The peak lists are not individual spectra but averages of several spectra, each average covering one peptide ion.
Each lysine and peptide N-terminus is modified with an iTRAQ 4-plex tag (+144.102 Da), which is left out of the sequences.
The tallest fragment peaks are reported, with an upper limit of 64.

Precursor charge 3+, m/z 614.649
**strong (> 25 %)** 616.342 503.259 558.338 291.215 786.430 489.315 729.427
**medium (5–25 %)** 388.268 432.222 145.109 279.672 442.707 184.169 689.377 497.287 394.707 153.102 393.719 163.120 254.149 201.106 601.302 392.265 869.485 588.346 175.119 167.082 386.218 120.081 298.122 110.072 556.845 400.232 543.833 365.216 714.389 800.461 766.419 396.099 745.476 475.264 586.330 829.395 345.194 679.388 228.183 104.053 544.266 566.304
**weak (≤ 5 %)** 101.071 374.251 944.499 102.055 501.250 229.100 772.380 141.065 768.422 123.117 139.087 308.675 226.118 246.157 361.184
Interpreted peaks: y1 +K (291.22) | y2 +T (392.27) | y3 +P (489.32) | y6(2+) +PMS[Phospho] (442.71) | b2 +ES (361.18) | b3 +A (432.22) | b4 +A (503.26) | b5 +L (616.34) | b6 +L (729.43) | b7 +A (800.46) | y2-18 (374.25) | y4-98 (558.34) | y4-98(2+) (279.67) | y5-98 (689.38) | y5-98(2+) (345.19) | y6-98 (786.43) | y6-98(2+) (393.72) | y8-98 (944.50) | b8-18 (869.49) | a1 (246.16) | a4 (475.26) | a5 (588.35) | PM-28 internal (201.11) | PM internal (229.10) | PMS[Phospho] internal (396.10) | imm. E (102.06) | imm. M (104.05) | whole tag (145.11)
Possible sequences:
1) ESAALLASAPMS[Phospho]PTK: very high
Modifications: phosphorylation on S12 | Chemical formula: C71[13C]6H133N18[15N]2O27PS | Calculated monoisotopic mass: 1840.9249 Da | Matched intensity: 67% | From protein: Sodium channel modifier 1 (Scnm1, Q8K136) | Protein positions: 171-185 | Residues the ladder does not order: E1-S2, S8-A9, P10-S12

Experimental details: Organism: Mus musculus. Ions fragmented via HCD.